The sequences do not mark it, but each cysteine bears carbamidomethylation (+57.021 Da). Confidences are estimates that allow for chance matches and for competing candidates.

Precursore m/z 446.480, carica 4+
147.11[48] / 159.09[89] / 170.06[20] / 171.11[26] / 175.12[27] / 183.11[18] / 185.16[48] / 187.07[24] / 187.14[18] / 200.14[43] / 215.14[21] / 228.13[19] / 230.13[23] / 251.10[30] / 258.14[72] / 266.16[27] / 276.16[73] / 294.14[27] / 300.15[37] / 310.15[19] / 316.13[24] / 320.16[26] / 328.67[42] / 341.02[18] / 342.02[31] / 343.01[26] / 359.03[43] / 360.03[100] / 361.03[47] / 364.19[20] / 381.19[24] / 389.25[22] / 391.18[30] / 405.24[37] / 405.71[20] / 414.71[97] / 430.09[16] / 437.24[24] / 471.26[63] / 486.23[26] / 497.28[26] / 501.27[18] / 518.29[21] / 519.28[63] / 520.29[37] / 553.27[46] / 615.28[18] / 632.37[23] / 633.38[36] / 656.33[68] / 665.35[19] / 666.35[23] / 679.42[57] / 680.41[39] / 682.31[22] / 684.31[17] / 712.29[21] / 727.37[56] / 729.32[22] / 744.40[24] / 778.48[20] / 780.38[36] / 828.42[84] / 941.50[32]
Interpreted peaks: 147.11: y(1); 276.16: y(2); 391.18: y(3); 656.33: y(5); 328.67: y(5)++; 727.37: y(6); 364.19: y(6)++; 828.42: y(7); 414.71: y(7)++; 941.50: y(8); 471.26: y(8)++; 171.11: b(2); 300.15: b(3); 486.23: b(4); 615.28: b(5); 729.32: b(6); 258.14: y(2)-H2O; 320.16: y(5)-NH3++; 405.71: y(7)-H2O++; 712.29: b(6)-NH3; 187.07: GE internal; 187.14: IT-CO internal; 200.14: NI-CO internal; 215.14: IT internal; 228.13: NI internal; 266.16: HK internal; 310.15: TAH internal; 316.13: EW internal; 381.19: HKD internal; 159.09: Imm-W
What it could be:
* IGEWENIITAHKDEK (confidence 0.99)
Intensity explained: 52%
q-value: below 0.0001
Source protein: U3 small nucleolar RNA-associated protein 21 (UTP21, Q06078)

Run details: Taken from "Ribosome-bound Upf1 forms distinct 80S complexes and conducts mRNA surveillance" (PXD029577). Source organism: Saccharomyces cerevisiae. Recorded for this sample: method: Orbitrap Fusion Lumos, C-terminal FLAG tag dataset. Proteins were subjected to digestion with trypsin.